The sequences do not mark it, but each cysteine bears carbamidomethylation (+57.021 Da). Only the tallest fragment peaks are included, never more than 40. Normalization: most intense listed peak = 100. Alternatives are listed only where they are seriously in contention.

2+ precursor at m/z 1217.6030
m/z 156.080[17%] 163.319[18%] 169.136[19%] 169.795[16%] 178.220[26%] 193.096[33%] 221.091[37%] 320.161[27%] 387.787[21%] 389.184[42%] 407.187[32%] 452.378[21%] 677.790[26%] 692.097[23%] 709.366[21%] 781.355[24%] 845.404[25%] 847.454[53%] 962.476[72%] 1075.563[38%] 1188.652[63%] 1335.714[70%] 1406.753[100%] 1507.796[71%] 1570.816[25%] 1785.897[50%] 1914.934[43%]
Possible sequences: {"GYVSLEDYTAFLIDKESENIK": "99%"}
Precursor mass error: -1.5 ppm
Explained intensity: 72%
Bonds covered: 12 of 20
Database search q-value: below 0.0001
Species: Homo sapiens
Precursor neutral mass: 2433.191 Da
Order taken from the database: G1-Y2, D7-Y8, K15-K21
Interpreted peaks:
- a(2), 193.096
- b(2), 221.091
- b(3), 320.161
- b(4)-H2O, 389.184
- b(4), 407.187
- y(7), 847.454
- y(8), 962.476
- y(9), 1075.563
- y(10), 1188.652
- y(11), 1335.714
- y(12), 1406.753
- y(13), 1507.796
- y(15), 1785.897
- y(16), 1914.934

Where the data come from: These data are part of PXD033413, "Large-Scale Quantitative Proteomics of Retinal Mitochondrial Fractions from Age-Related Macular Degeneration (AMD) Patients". The biological source of the sample is Homo sapiens. The sample: material: retinal pigment epithelium, organelle-enriched fraction; clinical group: early AMD (Minnesota Grading System stage 2). Proteolysis was carried out with trypsin. Tandem mass spectra were obtained on Orbitrap Fusion Lumos.